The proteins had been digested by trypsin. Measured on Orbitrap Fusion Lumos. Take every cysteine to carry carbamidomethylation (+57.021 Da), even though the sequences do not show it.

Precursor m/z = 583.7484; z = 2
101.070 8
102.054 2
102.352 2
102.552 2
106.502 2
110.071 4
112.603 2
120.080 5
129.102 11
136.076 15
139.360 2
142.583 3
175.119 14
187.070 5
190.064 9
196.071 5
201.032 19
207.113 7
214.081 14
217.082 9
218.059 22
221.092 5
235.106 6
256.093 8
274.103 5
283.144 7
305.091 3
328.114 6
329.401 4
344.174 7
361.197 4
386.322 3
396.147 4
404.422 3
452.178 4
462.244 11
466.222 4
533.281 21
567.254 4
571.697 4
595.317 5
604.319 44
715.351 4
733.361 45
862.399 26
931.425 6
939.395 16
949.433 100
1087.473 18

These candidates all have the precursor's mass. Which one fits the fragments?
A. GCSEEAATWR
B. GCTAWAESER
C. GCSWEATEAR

Which one? A, GCSEEAATWR. Matching b and y ions: 10 for A, 3 for B and 5 for C.

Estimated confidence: very high, 99%
Annotated peaks: 175.119 [y1] | 361.197 [y2] | 462.244 [y3] | 533.281 [y4] | 604.319 [y5] | 733.361 [y6] | 862.399 [y7] | 949.433 [y8] | 218.059 [b2] | 305.091 [b3] | 344.174 [y2-NH3] | 715.351 [y6-H2O] | 931.425 [y8-H2O] | 190.064 [a2] | 217.082 [int. SE] | 102.054 [imm. E]